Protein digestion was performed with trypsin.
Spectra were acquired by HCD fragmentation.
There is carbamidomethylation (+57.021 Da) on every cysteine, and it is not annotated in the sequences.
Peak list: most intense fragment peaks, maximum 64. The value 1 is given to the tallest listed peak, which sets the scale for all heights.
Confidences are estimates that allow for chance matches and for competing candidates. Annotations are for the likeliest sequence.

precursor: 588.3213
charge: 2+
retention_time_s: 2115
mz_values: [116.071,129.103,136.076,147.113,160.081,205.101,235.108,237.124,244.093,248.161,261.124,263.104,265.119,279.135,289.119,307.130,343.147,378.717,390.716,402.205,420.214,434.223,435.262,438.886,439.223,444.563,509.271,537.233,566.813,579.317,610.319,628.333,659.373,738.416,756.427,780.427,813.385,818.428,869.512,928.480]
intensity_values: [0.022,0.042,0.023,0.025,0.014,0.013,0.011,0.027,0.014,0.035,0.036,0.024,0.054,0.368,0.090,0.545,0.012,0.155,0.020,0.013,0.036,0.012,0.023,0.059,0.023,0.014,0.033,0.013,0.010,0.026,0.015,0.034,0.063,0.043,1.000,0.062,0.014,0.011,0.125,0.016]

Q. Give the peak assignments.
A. 147.113 y1, 248.161 y2, 434.223 y4, 659.373 y6, 756.427 y7, 378.717 y7++, 869.512 y8, 435.262 y8++, 307.130 b2, 420.214 b3, 928.480 b8, 129.103 y1-H2O, 738.416 y7-H2O, 289.119 b2-H2O, 402.205 b3-H2O, 116.071 a1, 279.135 a2, 579.317 p-H2O++, 509.271 int PPKGE, 610.319 int PPKGET, 136.076 immonium Y

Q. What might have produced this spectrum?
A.
* (+42.01)-TYIPPKGETK: 99%

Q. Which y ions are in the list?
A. y1, y2, y4, y6, y7 and y8.